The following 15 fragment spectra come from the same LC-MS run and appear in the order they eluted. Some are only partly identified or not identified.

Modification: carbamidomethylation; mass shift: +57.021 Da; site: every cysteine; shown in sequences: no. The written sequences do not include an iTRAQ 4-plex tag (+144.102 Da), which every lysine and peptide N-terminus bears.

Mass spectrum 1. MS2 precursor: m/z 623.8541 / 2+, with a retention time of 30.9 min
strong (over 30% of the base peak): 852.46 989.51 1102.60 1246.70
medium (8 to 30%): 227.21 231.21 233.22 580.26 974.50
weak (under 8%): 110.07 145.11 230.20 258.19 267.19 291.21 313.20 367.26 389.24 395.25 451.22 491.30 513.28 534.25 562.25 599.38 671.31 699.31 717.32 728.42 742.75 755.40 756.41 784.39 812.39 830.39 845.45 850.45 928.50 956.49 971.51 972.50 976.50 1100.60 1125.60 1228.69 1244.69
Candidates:
#1 LHPLEAEK and a sodium ion in place of a proton (+21.982 Da), position not fixed by the fragments [good, 90%]
Peak identities:
H immonium: 110.07
intact tag: 145.11
a1: 230.20
b1: 258.19
y1: 291.21
a2: 367.26
b2: 395.25
y3: 491.30
int PLE(na)AE: 562.25
a5: 728.42
y5: 755.40
b5: 756.41
y6: 852.46
a7: 928.50
b7: 956.49
y7-H2O: 971.51
y7-NH3: 972.50
y7: 989.51
prec: 1246.70

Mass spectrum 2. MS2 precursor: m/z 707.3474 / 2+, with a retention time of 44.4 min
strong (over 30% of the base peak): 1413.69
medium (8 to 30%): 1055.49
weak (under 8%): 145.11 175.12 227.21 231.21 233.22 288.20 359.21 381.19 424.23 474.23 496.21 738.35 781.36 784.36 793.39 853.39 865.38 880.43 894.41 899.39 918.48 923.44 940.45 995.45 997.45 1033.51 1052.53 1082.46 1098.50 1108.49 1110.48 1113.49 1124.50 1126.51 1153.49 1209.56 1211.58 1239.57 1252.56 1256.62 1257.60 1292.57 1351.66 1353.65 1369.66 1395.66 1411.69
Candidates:
#1 VDDAAGAQMTLR with a sodium ion in place of a proton (+21.982 Da); the site is not settled [good, 90%]
Peak identities:
intact tag: 145.11
y1: 175.12
y2: 288.20
b2: 359.21
y8(2+): 424.23
b3: 496.21
b8: 894.41
y9: 918.48
y10: 1055.49
b10-H2O: 1108.49
y11-NH3: 1153.49
a11: 1211.58
b11: 1239.57
prec: 1413.69

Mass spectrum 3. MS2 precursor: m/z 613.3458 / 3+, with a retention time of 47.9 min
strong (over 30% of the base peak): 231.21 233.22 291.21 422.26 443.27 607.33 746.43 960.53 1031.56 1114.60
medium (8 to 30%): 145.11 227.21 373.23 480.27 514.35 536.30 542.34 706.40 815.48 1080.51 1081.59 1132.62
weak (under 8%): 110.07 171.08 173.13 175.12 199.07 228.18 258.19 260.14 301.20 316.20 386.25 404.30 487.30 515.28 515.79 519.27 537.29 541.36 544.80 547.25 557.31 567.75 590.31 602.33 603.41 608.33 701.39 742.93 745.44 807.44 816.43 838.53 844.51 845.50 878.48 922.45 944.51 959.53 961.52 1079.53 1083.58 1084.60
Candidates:
#1 NKVDVDATVANMK via the M+1 peak [good, 95%]
Mods: only the fixed ones
Theoretical neutral mass: 1836.0141 Da
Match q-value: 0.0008
Peak identities:
intact tag: 145.11
y3-NH3(2+): 260.14
y1: 291.21
b4(2+): 373.23
y2: 422.26
b6(2+): 480.27
int KVD: 487.30
b7(2+): 515.79
y3-NH3: 519.27
y3: 536.30
b8-H2O(2+): 557.31
y4-NH3: 590.31
y4: 607.33
y5: 706.40
b4: 745.44
y6: 807.44
b5: 844.51
y7: 878.48
b6: 959.53
b8-NH3: 1114.60

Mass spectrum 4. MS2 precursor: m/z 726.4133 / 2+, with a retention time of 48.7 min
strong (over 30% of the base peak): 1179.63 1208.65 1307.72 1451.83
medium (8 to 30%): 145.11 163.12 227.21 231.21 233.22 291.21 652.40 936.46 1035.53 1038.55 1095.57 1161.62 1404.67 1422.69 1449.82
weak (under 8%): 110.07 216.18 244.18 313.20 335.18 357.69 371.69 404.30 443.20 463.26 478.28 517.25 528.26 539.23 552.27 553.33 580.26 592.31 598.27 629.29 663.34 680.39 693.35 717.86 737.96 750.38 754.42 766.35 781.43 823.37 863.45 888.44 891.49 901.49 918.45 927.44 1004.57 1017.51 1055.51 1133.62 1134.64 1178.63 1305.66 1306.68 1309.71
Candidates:
#1 VIGHFAQIEK plus a sodium ion in place of a proton (+21.982 Da), site not determined [good, 90%]
Peak identities:
H immonium: 110.07
intact tag: 145.11
a1: 216.18
b1: 244.18
y1: 291.21
y5: 754.42
y6: 901.49
y7: 1038.55
y8: 1095.57
a9: 1133.62
b9: 1161.62
y9: 1208.65
prec: 1451.83

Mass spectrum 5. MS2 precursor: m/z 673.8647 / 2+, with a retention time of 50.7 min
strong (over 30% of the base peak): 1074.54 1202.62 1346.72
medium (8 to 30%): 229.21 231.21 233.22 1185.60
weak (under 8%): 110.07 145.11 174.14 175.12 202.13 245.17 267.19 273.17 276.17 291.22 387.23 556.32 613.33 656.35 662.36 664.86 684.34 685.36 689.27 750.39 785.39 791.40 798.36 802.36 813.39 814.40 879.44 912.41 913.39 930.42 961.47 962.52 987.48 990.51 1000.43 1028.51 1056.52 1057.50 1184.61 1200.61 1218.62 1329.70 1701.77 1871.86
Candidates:
#1 QLFEEVGSK with a sodium ion in place of a proton (+21.982 Da) (unlocalised) [fair, 75%]
Peak identities:
intact tag: 145.11
a1: 245.17
b1: 273.17
y1: 291.22
b4: 662.36
prec-H2O(2+): 664.86
y5: 685.36
a5: 785.39
b5: 813.39
y6: 814.40
y7: 961.47
a8: 1028.51
b8: 1056.52
prec: 1346.72

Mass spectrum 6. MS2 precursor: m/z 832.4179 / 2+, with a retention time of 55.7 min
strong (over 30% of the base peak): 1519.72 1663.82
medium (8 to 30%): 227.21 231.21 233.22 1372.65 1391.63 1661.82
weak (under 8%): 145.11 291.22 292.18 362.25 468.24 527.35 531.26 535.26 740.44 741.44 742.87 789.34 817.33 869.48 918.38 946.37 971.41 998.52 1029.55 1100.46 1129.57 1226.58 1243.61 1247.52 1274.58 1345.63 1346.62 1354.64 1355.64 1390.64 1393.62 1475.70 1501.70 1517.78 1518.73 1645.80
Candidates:
#1 FENMEEGVTVAK and a sodium ion in place of a proton (+21.982 Da), position not fixed by the fragments [good, 90%]
From protein: DNA-directed RNA polymerase subunit beta' (rpoC, Q5F5R6)
Peak identities:
intact tag: 145.11
y1: 291.22
b1: 292.18
y2: 362.25
b3: 535.26
y7: 869.48
a6: 918.38
b6: 946.37
y8: 998.52
y9: 1129.57
y10-NH3: 1226.58
y10: 1243.61
y11-H2O: 1354.64
y11-NH3: 1355.64
y11: 1372.65
prec: 1663.82

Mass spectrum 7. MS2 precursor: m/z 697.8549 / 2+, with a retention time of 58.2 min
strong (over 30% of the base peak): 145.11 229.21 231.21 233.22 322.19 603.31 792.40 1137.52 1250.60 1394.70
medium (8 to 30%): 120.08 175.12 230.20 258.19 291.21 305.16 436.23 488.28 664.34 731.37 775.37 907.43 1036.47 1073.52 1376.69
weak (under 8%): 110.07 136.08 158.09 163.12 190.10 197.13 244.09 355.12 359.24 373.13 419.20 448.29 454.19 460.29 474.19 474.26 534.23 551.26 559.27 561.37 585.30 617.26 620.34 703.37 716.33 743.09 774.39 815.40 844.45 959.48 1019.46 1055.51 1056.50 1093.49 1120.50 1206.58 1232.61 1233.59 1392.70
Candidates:
#1 LTEDQLN(deam)NFR [firm, 98%]
Mods: deamidation on N7
Theoretical neutral mass: 1393.6959 Da
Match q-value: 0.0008
Peak identities:
F immonium: 120.08
intact tag: 145.11
y1-NH3: 158.09
y1: 175.12
a1: 230.20
int DQ: 244.09
b1: 258.19
y2-NH3: 305.16
y2: 322.19
int EDQ-H2O: 355.12
b2: 359.24
int EDQ: 373.13
y3-NH3: 419.20
y3: 436.23
a3: 460.29
b3: 488.28
y4-NH3: 534.23
y4: 551.26
b4-H2O: 585.30
b4: 603.31
y5: 664.34
a5: 703.37
b5: 731.37
y6-NH3: 775.37
y6: 792.40
b6: 844.45
y7: 907.43
b7: 959.48
y8: 1036.47
b8-H2O: 1055.51
b8-NH3: 1056.50
b8: 1073.52
y9-NH3: 1120.50
y9: 1137.52
prec: 1394.70

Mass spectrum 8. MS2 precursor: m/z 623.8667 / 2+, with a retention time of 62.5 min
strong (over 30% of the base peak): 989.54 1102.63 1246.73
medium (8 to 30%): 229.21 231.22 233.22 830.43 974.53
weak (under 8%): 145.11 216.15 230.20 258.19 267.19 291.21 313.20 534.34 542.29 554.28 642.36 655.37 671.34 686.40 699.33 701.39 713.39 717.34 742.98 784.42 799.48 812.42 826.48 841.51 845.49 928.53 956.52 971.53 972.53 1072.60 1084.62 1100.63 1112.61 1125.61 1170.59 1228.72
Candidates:
#1 IYLASLEK + a sodium ion in place of a proton (+21.982 Da) (site open) [good, 90%]
Peak identities:
intact tag: 145.11
a1: 230.20
b1: 258.19
y1: 291.21
b3: 534.34
y4: 642.36
y5: 713.39
y6: 826.48
a7: 928.53
b7: 956.52
y7-H2O: 971.53
y7: 989.54
prec: 1246.73

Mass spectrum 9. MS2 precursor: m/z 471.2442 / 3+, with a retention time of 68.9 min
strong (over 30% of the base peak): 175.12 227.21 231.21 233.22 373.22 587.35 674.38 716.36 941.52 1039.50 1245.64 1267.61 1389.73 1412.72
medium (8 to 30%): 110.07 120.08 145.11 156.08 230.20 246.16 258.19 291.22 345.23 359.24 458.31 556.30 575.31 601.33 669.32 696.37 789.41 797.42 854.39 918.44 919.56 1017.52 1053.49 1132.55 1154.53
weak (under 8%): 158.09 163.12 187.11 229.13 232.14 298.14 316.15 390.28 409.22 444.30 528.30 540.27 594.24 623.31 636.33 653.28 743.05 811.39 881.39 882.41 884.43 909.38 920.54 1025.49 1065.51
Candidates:
#1 LDVEDVSELAR with a sodium ion in place of a proton (+21.982 Da); the site is not settled [good, 90%]
Peak identities:
intact tag: 145.11
y1-NH3: 158.09
y1: 175.12
a1: 230.20
y2: 246.16
b1: 258.19
int VSE-H2O: 298.14
int VSE: 316.15
a2: 345.23
y3: 359.24
b2: 373.22
a3: 444.30
y5: 575.31
b4: 601.33
y6: 674.38
y7: 811.39
a8: 1025.49
y9: 1039.50
b8: 1053.49
y10: 1154.53

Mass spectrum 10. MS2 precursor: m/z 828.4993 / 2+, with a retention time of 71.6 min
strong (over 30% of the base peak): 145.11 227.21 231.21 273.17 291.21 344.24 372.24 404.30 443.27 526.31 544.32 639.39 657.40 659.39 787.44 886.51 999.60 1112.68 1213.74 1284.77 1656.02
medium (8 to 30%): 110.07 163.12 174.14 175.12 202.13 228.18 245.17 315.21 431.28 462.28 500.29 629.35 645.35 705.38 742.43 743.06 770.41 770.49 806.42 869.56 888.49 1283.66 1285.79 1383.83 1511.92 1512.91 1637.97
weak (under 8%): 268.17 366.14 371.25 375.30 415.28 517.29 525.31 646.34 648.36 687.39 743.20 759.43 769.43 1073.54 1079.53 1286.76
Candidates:
#1 GAVATLLVQN(-nh3)GTLK [fair, 65%]
Peak identities:
intact tag: 145.11
a1: 174.14
b1: 202.13
a2: 245.17
b2: 273.17
y1: 291.21
a3: 344.24
b3: 372.24
y2: 404.30
a4: 415.28
b4: 443.27
b5-H2O: 526.31
b5: 544.32
b6-H2O: 639.39
b6: 657.40
y5: 659.39
y6-H2O: 769.43
y6-NH3: 770.41
b7: 770.49
y6: 787.44
b8: 869.56
y7: 886.51
y8: 999.60
y9: 1112.68
y11: 1284.77
y12: 1383.83

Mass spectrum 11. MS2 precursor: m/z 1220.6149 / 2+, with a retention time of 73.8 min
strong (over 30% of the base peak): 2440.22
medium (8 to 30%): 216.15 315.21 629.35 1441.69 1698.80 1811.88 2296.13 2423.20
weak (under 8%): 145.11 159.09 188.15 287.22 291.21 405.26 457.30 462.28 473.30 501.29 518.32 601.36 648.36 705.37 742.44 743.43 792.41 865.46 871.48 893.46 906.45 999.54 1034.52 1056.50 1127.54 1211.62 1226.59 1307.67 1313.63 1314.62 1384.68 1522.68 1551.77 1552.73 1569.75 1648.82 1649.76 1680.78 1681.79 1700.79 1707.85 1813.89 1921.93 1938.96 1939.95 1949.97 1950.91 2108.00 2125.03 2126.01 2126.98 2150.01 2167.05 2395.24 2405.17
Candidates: none found

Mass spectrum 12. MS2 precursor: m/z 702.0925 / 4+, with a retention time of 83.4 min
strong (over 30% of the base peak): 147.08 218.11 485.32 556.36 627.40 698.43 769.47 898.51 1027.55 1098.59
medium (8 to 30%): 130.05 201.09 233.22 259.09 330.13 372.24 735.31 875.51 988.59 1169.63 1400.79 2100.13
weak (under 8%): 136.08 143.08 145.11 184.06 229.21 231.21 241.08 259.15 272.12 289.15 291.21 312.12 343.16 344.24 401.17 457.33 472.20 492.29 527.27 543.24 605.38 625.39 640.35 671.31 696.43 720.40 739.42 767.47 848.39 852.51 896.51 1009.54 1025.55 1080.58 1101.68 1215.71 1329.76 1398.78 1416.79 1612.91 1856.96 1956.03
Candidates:
#1 EM(ox)AQDLVDYADEN(deam)GAGLLVLGTHGR [tentative, 50%]
Peak identities:
Y immonium: 136.08
intact tag: 145.11
y5: 527.27
y6: 640.35
b5-CH4SO: 671.31
b5: 735.31
y7: 739.42
b6: 848.39
y8: 852.51

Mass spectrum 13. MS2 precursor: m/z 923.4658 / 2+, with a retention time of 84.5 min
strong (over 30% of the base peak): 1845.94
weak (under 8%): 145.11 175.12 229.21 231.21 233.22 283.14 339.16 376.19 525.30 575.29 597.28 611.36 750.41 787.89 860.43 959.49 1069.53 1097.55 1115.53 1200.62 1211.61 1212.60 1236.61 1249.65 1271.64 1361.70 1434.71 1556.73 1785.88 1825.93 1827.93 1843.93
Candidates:
#1 AMLDGLGIQYIENSR plus a sodium ion in place of a proton (+21.982 Da), site not determined [tentative, 40%]
Peak identities:
intact tag: 145.11
y1: 175.12
y3: 376.19
b4: 575.29
y11: 1271.64

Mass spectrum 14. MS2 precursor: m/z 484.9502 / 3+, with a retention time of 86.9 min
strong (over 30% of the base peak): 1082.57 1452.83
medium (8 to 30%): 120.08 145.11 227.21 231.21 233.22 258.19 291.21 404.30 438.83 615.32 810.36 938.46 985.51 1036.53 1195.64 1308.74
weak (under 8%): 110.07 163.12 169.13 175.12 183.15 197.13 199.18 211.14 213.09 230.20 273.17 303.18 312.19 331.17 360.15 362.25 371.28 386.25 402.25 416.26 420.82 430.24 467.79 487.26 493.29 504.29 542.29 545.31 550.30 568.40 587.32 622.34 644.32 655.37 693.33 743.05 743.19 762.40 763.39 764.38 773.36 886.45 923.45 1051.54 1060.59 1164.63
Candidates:
#1 LIPVLEEMAK plus a sodium ion in place of a proton (+21.982 Da), site not determined [good, 90%]
From protein: Dihydroorotase (pyrC, Q5F9Y1)
Peak identities:
intact tag: 145.11
a1: 230.20
b1: 258.19
y1: 291.21
y2: 362.25
b2: 371.28
y3: 493.29
y4: 644.32
y5: 773.36
y6: 886.45
y7: 985.51
y8: 1082.57
y9: 1195.64
prec: 1452.83

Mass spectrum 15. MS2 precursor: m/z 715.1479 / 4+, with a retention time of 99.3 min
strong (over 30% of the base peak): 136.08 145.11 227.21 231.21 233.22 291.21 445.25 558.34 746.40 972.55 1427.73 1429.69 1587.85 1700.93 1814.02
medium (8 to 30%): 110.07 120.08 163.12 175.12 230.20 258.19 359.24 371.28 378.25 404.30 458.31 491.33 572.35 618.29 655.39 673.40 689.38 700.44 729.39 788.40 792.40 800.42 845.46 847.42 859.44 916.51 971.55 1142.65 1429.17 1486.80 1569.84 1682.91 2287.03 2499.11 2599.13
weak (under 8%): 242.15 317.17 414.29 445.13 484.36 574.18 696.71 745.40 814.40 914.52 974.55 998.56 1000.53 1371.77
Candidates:
#1 LTVNTPAEEKDTLLQAVGMLN(-nh3)GK [fair, 75%]
Peak identities:
intact tag: 145.11
a1: 230.20
int LQ: 242.15
b1: 258.19
y1: 291.21
b2: 359.24
y3: 445.25
b3: 458.31
y4: 558.34
b4: 572.35
b5-H2O: 655.39
b5: 673.40
y5: 689.38
y17(3+): 696.71
y6: 746.40
int PAEEKD: 814.40
y7: 845.46
y8: 916.51
b15(2+): 971.55
b16-NH3(2+): 998.56
y16-NH3(2+): 1000.53
b10: 1371.77
b11: 1486.80
b12-H2O: 1569.84
b12: 1587.85
b13-H2O: 1682.91
b13: 1700.93
b14: 1814.02

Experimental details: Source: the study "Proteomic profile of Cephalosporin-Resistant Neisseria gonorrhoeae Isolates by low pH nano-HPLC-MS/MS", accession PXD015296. Sample organism: Neisseria gonorrhoeae. The study compares the whole-cell proteomes of three extended-spectrum cephalosporin-resistant Neisseria gonorrhoeae clinical isolates with the susceptible reference strain ATCC 49226 to explore resistance mechanisms. All four strains were labelled with iTRAQ 4plex, mixed, and fractionated by high-pH reversed-phase chromatography before low-pH nano-LC-MS/MS. Sample conditions: material: cells; medium: GC agar; time: 20 h growth; extract: whole-cell lysate, tryptic peptides; itraq channels: reference strain ATCC 49226 (114) and three cephalosporin-resistant clinical isolates (115, 116, 117). Proteins were subjected to digestion with trypsin. Data acquired on Q Exactive.